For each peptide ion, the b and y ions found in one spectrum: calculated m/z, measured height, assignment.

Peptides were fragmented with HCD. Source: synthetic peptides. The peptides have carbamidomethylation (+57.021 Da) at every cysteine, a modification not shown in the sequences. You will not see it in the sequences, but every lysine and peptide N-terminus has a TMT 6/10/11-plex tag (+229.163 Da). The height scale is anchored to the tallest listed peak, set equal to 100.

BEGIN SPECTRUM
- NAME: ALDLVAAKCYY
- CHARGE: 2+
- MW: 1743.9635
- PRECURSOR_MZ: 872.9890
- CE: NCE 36
| m/e | rel. int. | ion |
| :--- | :--- | :--- |
| 301.21 | 30 | b1 |
| 414.29 | 15 | b2 |
| 505.18 | 2 | y3 |
| 529.32 | 100 | b3 |
| 620.91 | 15 | b8++ |
| 642.40 | 43 | b4 |
| 700.92 | 16 | b9++ |
| 741.47 | 39 | b5 |
| 782.45 | 6 | b10++ |
| 812.51 | 33 | b6 |
| 862.43 | 22 | y4 |
| 883.55 | 19 | b7 |
| 933.47 | 21 | y5 |
| 1004.51 | 36 | y6 |
| 1103.58 | 16 | y7 |
| 1216.66 | 23 | y8 |
| 1331.69 | 12 | y9 |
| 1444.77 | 9 | y10 |
END SPECTRUM

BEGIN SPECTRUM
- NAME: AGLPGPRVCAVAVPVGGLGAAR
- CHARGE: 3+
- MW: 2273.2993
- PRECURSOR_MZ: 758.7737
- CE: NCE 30
| m/e | rel. int. | ion |
| :--- | :--- | :--- |
| 175.12 | 25 | y1 |
| 301.21 | 13 | b1 |
| 358.23 | 6 | b2 |
| 399.24 | 16 | y9++ |
| 439.77 | 10 | b7++ |
| 471.31 | 34 | b3 |
| 569.32 | 3 | b9++ |
| 601.34 | 12 | y7 |
| 604.84 | 7 | b10++ |
| 625.39 | 3 | b5 |
| 654.38 | 16 | b11++ |
| 689.89 | 52 | b12++ |
| 700.41 | 9 | y8 |
| 739.43 | 100 | b13++ |
| 797.46 | 80 | y9 |
| 837.49 | 10 | b15++ |
| 866.00 | 7 | b16++ |
| 894.51 | 19 | b17++ |
| 896.53 | 13 | y10 |
| 902.50 | 49 | y19++ |
| 951.05 | 7 | b18++ |
| 967.57 | 16 | y11 |
| 979.56 | 4 | b19++ |
| 987.56 | 23 | y21++ |
| 1015.08 | 10 | b20++ |
| 1050.60 | 14 | b21++ |
| 1066.64 | 8 | y12 |
| 1297.70 | 7 | y14 |
| 1396.77 | 6 | y15 |
| 1477.85 | 11 | b13 |
END SPECTRUM

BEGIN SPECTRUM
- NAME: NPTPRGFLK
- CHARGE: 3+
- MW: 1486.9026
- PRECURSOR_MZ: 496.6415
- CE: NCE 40
| m/e | rel. int. | ion |
| :--- | :--- | :--- |
| 245.18 | 1 | y2++ |
| 344.21 | 100 | b1 |
| 376.28 | 49 | y1 |
| 398.24 | 10 | b5++ |
| 426.75 | 2 | b6++ |
| 473.81 | 9 | y6++ |
| 489.36 | 33 | y2 |
| 500.28 | 3 | b7++ |
| 542.31 | 37 | b3 |
| 556.82 | 3 | b8++ |
| 572.86 | 24 | y8++ |
| 693.45 | 37 | y4 |
| 946.60 | 3 | y6 |
| 1144.70 | 2 | y8 |
END SPECTRUM